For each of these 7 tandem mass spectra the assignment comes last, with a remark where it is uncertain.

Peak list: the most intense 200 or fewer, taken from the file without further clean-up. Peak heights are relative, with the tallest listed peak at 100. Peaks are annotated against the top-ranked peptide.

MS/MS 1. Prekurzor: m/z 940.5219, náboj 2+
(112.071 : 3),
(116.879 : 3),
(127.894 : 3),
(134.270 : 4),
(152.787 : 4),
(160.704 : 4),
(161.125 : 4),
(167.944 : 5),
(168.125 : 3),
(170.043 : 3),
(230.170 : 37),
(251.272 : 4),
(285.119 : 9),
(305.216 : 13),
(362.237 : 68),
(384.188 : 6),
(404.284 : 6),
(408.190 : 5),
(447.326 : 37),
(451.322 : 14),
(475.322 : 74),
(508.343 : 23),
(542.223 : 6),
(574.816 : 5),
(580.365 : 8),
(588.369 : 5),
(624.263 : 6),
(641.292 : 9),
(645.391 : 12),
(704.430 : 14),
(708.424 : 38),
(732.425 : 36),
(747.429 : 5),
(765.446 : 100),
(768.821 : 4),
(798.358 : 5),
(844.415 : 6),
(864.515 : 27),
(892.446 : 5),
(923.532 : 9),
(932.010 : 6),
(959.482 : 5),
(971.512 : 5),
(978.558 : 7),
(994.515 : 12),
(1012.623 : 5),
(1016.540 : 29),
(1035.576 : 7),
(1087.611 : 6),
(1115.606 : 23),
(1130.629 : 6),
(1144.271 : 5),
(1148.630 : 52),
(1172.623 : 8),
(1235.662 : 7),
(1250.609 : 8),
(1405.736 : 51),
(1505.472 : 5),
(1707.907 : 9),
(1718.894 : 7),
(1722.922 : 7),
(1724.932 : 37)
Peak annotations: 285.119 -> internal P[+15.9949]GN; 305.216 -> whole tag; 362.237 -> b1; 384.188 -> internal P[+15.9949]GNV; 447.326 -> a2; 451.322 -> y1; 475.322 -> b2; 508.343 -> y2; 542.223 -> internal P[+15.9949]GSP[+15.9949]GN; 574.816 -> y9 2+; 588.369 -> b3; 645.391 -> b4; 704.430 -> a5; 708.424 -> y4; 732.425 -> b5; 747.429 -> y5-H2O; 765.446 -> y5; 864.515 -> y6; 932.010 -> prec-NH3 2+; 978.558 -> y7; 1016.540 -> b8; 1035.576 -> y8; 1087.611 -> a9; 1115.606 -> b9; 1148.630 -> y9; 1172.623 -> b10; 1235.662 -> y10; 1405.736 -> y12
Top hit: [+304.2071]-GLP[+15.9949]GSP[+15.9949]GNVGP[+15.9949]SGK[+304.2071]
Match confidence: 75%

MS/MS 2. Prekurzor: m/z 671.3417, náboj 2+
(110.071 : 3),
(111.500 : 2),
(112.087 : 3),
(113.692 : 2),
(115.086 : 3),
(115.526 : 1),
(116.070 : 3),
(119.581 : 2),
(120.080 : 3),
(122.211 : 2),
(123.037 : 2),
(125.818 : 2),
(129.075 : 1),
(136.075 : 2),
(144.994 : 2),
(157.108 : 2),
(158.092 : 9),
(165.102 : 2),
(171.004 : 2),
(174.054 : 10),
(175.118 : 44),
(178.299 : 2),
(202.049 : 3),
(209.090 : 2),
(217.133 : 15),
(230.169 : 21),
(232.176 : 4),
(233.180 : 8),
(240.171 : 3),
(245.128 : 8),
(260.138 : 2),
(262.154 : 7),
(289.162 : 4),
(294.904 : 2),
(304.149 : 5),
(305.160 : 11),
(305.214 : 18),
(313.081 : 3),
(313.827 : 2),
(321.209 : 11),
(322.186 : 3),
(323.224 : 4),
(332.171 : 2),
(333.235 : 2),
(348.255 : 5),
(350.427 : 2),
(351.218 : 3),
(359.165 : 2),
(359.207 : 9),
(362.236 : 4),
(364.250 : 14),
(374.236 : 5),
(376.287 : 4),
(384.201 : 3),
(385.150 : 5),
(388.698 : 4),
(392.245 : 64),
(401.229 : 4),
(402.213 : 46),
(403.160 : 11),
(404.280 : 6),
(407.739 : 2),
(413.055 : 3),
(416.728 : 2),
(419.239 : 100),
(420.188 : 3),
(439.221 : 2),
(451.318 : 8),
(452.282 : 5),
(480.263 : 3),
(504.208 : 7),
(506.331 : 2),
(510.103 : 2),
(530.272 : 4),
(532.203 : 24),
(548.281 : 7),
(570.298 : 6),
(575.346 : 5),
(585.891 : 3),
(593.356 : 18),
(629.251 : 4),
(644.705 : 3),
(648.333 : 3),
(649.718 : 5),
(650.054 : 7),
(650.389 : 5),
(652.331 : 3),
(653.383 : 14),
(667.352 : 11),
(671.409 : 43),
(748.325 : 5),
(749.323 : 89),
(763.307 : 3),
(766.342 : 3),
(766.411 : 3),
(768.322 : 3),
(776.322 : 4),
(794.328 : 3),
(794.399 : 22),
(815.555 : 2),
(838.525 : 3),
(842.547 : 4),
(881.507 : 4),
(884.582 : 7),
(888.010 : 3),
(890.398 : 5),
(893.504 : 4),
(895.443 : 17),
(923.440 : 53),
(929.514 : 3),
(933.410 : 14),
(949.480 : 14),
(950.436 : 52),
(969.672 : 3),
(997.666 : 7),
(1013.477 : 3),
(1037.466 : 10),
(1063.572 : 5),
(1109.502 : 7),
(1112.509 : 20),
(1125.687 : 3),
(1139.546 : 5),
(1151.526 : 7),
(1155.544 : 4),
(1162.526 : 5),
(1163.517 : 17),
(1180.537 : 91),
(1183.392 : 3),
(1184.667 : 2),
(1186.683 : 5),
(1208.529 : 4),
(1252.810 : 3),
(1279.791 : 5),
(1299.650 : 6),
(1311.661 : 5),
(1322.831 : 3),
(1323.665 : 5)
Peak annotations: 112.087 -> imm(R-NH3); 120.080 -> imm(F); 157.108 -> y1-H2O; 158.092 -> y1-NH3; 175.118 -> y1; 217.133 -> internal PF-CO; 245.128 -> internal PF; 305.160 -> y2-NH3; 305.214 -> whole tag; 322.186 -> y2; 364.250 -> a1; 385.150 -> internal PSW[+31.9898]-H2O; 392.245 -> b1; 401.229 -> y3-H2O; 402.213 -> y3-NH3; 403.160 -> internal PSW[+31.9898]; 419.239 -> y3; 530.272 -> y4-H2O; 532.203 -> internal PSW[+31.9898]E; 548.281 -> y4; 629.251 -> internal PSW[+31.9898]EP; 749.323 -> y5-NH3; 776.322 -> internal PSW[+31.9898]EPF; 794.399 -> b4; 895.443 -> a5; 923.440 -> b5; 933.410 -> y7-NH3; 950.436 -> y7
Top hit: [+304.2071]-SPSW[+31.9898]EPFR
Match confidence: 90%
Matched intensity: 51%
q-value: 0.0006

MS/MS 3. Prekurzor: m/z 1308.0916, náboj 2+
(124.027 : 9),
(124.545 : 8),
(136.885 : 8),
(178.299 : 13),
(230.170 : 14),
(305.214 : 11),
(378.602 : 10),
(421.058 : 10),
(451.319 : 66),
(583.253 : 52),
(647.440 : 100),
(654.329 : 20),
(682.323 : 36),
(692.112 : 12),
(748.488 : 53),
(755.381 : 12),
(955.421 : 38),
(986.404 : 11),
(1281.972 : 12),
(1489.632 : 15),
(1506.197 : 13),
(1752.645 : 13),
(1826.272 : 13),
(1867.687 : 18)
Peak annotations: 305.214 -> whole tag; 451.319 -> y1; 583.253 -> b2; 647.440 -> y3; 654.329 -> a3; 682.323 -> b3; 748.488 -> y4; 955.421 -> b6; 1489.632 -> b10; 1752.645 -> b12; 1867.687 -> b13
Top hit: [+304.2071]-C[+45.9877]EVGTDTW[+31.9898]SQC[+45.9877]NDTPVK[+304.2071]
Match confidence: 35%

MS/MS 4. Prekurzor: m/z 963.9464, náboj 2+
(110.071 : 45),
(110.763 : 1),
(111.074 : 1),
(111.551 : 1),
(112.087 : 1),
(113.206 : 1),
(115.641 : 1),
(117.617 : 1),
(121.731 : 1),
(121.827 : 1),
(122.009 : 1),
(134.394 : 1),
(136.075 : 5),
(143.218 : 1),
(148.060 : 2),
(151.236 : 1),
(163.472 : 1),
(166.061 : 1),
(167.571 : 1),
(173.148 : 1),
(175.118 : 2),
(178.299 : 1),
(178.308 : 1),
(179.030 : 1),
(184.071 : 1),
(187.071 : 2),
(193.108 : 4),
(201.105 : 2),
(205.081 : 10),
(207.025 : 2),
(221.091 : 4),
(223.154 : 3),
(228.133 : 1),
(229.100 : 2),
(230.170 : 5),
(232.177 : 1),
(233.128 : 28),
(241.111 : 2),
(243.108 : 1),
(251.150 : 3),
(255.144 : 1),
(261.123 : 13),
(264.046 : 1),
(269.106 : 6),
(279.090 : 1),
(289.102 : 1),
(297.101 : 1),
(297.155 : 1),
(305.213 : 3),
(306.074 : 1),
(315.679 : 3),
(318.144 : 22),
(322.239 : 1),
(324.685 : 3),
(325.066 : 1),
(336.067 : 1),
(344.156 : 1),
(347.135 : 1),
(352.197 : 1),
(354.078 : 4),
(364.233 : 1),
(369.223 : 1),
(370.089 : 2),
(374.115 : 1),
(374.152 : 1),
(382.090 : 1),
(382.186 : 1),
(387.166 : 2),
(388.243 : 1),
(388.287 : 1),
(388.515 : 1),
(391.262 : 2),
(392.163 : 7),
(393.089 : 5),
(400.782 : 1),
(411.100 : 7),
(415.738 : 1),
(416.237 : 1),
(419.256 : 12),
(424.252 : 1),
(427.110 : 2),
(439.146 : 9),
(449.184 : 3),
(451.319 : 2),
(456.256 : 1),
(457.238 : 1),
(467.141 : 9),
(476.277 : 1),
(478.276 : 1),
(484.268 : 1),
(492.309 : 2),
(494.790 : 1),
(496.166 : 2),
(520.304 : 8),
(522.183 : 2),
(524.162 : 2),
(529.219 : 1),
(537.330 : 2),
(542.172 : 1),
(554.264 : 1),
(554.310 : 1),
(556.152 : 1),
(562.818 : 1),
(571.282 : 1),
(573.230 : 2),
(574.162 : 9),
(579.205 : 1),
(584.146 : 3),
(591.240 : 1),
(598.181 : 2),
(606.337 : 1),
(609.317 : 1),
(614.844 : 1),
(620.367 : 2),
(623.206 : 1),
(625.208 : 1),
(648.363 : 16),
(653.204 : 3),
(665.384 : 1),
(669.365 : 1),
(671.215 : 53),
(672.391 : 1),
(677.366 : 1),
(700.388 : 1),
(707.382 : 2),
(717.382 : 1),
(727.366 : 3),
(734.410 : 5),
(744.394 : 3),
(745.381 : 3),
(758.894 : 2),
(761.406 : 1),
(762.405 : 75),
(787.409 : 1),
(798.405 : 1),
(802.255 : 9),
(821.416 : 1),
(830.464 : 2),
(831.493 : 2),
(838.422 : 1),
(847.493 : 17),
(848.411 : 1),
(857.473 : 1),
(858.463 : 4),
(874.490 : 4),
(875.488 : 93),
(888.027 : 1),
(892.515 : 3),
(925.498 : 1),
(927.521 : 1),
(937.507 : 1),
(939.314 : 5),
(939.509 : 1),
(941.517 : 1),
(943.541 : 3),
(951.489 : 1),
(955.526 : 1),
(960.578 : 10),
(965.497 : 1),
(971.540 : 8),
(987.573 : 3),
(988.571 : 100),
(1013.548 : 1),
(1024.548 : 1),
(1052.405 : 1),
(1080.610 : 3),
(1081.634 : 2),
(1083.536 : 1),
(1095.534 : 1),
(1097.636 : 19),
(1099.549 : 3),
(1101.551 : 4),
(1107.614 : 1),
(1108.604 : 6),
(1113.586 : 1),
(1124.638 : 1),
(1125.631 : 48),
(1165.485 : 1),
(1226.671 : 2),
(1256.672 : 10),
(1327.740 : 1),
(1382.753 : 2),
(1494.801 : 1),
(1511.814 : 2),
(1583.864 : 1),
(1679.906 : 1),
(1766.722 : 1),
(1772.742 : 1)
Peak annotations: 110.071 -> imm(H); 111.074 -> imm(H) isotope; 136.075 -> imm(Y); 148.060 -> y1; 179.030 -> internal GC[+45.9877]-CO; 187.071 -> y2-H2O; 201.105 -> internal MP-CO; 205.081 -> y2; 207.025 -> internal GC[+45.9877]; 221.091 -> internal YG; 223.154 -> internal LH-CO; 228.133 -> internal NL; 229.100 -> internal MP; 233.128 -> internal PY-CO; 241.111 -> internal HM-CO; 243.108 -> internal QN; 251.150 -> internal LH; 261.123 -> internal PY; 264.046 -> internal GC[+45.9877]G; 269.106 -> internal HM; 305.213 -> whole tag; 318.144 -> internal PYG; 336.067 -> y3-H2O; 344.156 -> internal TQN; 354.078 -> y3; 364.233 -> internal LLH; 370.089 -> internal YGC[+45.9877]; 391.262 -> a1; 392.163 -> internal MPY; 393.089 -> y4-H2O; 411.100 -> y4; 419.256 -> b1; 427.110 -> internal YGC[+45.9877]G; 449.184 -> internal MPYG; 457.238 -> internal TQNL; 467.141 -> internal PYGC[+45.9877]; 478.276 -> internal NLLH; 492.309 -> a2; 520.304 -> b2; 524.162 -> internal PYGC[+45.9877]G; 529.219 -> internal HMPY; 554.310 -> b7-H2O 2+; 556.152 -> y5-H2O; 574.162 -> y5; 620.367 -> a3; 648.363 -> b3; 653.204 -> y6-H2O; 671.215 -> y6; 677.366 -> b9 2+; 734.410 -> a4; 744.394 -> b4-H2O; 745.381 -> b4-NH3; 758.894 -> b10 2+; 762.405 -> b4; 787.409 -> b11 2+; 802.255 -> y7; 847.493 -> a5; 857.473 -> b5-H2O; 858.463 -> b5-NH3; 875.488 -> b5; 939.314 -> y8; 960.578 -> a6; 971.540 -> b6-NH3; 988.571 -> b6; 1052.405 -> y9; 1097.636 -> a7; 1107.614 -> b7-H2O; 1108.604 -> b7-NH3; 1125.631 -> b7; 1165.485 -> y10; 1256.672 -> b8
Top hit: [+304.2071]-NTQNLLHMPYGC[+45.9877]GE
Match confidence: 90%

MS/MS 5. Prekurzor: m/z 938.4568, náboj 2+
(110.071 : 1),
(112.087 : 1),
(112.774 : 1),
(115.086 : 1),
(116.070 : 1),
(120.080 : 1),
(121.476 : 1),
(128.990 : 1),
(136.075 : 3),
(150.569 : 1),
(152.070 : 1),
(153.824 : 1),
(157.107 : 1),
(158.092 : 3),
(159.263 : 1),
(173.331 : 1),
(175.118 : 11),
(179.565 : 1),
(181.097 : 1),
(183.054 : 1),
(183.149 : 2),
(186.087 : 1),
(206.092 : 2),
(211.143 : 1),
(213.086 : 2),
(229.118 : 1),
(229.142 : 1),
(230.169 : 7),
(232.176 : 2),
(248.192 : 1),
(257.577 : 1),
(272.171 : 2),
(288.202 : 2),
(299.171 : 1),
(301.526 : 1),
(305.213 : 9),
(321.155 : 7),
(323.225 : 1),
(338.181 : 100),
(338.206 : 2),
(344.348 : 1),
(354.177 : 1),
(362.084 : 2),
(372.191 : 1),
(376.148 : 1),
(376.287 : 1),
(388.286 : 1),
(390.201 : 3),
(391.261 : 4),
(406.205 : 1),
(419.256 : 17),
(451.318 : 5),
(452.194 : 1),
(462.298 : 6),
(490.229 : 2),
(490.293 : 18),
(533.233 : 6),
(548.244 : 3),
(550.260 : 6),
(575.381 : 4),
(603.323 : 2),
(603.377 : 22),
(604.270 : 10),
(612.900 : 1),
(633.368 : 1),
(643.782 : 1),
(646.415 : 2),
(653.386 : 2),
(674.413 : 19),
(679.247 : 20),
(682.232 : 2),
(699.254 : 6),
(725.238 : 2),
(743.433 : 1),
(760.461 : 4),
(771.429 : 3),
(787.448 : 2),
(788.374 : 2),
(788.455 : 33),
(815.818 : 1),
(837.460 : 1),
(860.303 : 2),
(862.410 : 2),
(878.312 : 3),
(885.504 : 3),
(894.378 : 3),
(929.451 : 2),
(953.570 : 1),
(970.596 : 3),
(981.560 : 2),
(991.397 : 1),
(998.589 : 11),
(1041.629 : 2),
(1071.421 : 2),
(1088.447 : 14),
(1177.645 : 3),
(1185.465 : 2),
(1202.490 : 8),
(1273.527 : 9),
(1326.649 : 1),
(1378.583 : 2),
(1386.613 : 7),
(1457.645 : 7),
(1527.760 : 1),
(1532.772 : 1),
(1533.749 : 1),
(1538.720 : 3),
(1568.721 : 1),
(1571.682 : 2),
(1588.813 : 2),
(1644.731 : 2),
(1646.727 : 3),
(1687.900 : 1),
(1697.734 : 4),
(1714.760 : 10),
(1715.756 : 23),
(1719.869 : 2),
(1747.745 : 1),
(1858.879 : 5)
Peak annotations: none
Top hit: no reliable match

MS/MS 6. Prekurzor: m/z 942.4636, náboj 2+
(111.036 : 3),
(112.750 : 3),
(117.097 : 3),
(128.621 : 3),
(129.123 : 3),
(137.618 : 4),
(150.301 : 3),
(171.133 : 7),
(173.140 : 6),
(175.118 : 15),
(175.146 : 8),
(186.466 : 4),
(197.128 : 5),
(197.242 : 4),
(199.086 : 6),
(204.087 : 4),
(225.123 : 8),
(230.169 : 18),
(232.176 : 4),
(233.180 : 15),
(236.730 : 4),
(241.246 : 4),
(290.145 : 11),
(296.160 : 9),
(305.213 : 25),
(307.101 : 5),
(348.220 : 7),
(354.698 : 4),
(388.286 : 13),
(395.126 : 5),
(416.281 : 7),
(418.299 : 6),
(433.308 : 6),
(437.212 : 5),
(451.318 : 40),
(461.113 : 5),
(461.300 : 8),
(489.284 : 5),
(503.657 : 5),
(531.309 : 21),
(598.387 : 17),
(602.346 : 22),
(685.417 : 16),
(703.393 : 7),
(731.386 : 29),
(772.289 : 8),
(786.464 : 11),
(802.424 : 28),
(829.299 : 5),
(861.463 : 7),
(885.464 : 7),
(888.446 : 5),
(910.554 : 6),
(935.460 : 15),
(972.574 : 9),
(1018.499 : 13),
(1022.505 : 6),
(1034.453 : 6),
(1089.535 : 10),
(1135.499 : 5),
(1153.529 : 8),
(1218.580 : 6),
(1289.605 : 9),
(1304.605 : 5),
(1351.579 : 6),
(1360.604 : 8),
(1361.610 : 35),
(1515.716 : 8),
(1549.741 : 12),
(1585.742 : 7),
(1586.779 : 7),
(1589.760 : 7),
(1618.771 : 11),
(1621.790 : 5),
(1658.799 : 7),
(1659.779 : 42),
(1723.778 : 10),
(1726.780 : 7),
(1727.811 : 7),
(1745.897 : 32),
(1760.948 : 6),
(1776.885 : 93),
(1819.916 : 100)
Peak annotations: 305.213 -> whole tag; 433.308 -> y1-H2O; 451.318 -> y1; 531.309 -> b2; 598.387 -> y2; 602.346 -> b3; 685.417 -> y3; 703.393 -> a4; 731.386 -> b4; 786.464 -> y4; 802.424 -> b5; 885.464 -> b6-CH4SO; 935.460 -> y5; 1018.499 -> y6-CH4SO; 1034.453 -> b7-CH4SO; 1089.535 -> y7-CH4SO; 1135.499 -> b8-CH4SO; 1153.529 -> y7; 1218.580 -> y8-CH4SO; 1289.605 -> y9-CH4SO
Top hit: [+304.2071]-PEAEAM[+15.9949]C[+45.9877]TSFK[+304.2071]
Match confidence: 90%

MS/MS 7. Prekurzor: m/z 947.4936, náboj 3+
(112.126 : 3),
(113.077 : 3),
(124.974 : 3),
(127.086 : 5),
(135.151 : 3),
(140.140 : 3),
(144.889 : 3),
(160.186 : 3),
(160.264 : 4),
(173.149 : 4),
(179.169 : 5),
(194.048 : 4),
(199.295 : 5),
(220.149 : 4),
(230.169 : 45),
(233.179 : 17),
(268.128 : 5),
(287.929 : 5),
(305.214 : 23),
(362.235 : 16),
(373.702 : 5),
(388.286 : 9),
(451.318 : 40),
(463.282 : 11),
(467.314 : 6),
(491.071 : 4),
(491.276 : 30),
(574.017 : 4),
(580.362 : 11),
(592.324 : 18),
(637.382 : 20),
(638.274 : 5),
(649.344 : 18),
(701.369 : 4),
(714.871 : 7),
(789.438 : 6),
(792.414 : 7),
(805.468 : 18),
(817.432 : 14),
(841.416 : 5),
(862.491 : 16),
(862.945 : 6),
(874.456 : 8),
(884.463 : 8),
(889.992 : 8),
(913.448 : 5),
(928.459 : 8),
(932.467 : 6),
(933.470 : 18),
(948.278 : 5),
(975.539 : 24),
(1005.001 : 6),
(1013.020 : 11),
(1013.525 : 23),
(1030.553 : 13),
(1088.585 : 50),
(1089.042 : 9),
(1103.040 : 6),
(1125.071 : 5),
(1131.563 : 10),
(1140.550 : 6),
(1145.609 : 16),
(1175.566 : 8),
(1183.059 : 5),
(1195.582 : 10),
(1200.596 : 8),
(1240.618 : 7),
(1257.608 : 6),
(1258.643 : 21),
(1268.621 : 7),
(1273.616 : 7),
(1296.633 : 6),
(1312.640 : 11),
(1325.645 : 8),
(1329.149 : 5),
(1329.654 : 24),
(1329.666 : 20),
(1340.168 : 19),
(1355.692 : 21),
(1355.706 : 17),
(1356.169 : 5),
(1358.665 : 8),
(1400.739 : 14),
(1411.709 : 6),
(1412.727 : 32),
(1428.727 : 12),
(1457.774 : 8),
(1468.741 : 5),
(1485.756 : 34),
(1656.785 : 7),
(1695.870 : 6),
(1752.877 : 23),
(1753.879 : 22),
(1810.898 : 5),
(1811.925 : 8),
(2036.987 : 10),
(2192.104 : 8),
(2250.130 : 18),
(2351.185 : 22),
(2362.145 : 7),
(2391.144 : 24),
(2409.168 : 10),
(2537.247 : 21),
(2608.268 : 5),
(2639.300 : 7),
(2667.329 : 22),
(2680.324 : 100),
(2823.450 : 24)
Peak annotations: 135.151 -> reporter ion; 268.128 -> internal GPP[+15.9949]; 305.214 -> whole tag; 362.235 -> b1; 451.318 -> y1; 463.282 -> a2; 491.276 -> b2; 580.362 -> y2; 592.324 -> b3; 637.382 -> y3; 649.344 -> b4; 714.871 -> b12 2+; 789.438 -> a6; 805.468 -> y5; 817.432 -> b6; 862.491 -> y6; 874.456 -> b7; 933.470 -> b17 2+; 975.539 -> y7; 1013.525 -> b8-NH3; 1030.553 -> b8; 1088.585 -> y8; 1125.071 -> y21 2+; 1145.609 -> y9; 1195.582 -> b23 2+; 1258.643 -> y10; 1312.640 -> b11-NH3; 1329.666 -> b11; 1355.706 -> y11; 1400.739 -> a12; 1411.709 -> b12-NH3; 1412.727 -> y12; 1428.727 -> b12; 1468.741 -> b13-NH3; 1485.756 -> b13; 1752.877 -> b16; 1753.879 -> b16 isotope; 1810.898 -> y16; 2192.104 -> y20
Top hit: [+304.2071]-GETGPAGRP[+15.9949]GEVGPP[+15.9949]GP[+15.9949]P[+15.9949]GPAGEK[+304.2071]
Match confidence: 70%

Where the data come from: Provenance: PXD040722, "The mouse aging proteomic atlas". The biological source of the sample is Mus musculus. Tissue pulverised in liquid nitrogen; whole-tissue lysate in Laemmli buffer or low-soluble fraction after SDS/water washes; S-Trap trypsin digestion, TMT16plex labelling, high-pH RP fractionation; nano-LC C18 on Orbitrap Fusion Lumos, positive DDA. Digestion enzyme: trypsin. Instrument = Orbitrap Fusion Lumos.